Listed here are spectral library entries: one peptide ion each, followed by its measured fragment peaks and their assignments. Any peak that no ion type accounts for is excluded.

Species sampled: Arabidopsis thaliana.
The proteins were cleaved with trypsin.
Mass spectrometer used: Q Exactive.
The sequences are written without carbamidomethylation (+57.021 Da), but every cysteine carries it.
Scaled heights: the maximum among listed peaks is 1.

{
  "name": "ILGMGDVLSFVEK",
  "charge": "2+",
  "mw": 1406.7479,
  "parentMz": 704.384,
  "peaks": [[1181.592,1.00,"y11"],[993.529,0.47,"y9"],[1294.675,0.19,"y12"],[722.410,0.14,"y6"],[821.478,0.10,"y7"],[1124.566,0.10,"y10"],[936.508,0.07,"y8"],[522.297,0.05,"y4"]]
}
Certainty: 99%